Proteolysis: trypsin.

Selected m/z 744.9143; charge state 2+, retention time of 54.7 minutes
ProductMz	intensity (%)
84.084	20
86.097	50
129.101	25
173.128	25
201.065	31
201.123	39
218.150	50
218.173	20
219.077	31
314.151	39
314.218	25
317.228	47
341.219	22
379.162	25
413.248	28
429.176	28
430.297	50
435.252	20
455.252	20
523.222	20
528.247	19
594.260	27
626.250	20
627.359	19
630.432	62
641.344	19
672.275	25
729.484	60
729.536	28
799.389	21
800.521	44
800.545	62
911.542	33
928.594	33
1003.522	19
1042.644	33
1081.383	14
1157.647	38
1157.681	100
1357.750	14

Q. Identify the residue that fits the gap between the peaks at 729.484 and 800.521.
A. Delta = 71.037; match: alanine (A) (residue mass 71.037).

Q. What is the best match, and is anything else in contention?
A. MSLDNQAVSILVAK
Reliability: very strong, 99%
Next best: none close

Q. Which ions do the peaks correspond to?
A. y7 (729.484), y4 (430.297), imm L/I (86.097), y2 (218.150), y8 (800.521), y2-NH3 (201.123), b3-H2O (314.151), y11 (1157.647), y9-NH3 (911.542), y9 (928.594), y10 (1042.644), b2-H2O (201.065), b2 (219.077), b4-H2O (429.176), y1-H2O (129.101), b6-NH3 (672.275), y12-NH3(2+) (627.359), y13 (1357.750)

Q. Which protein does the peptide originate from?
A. Tumor necrosis factor alpha-inducing protein (HK440_04590, A0AAE7APH9, Helicobacter pylori), residues 159 to 172 (not unique: other genes encoding it, 5).

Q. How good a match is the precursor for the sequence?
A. By calculation the m/z is 744.9082, which means an error of +8.2 ppm.

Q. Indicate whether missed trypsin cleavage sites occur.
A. No missed cleavages.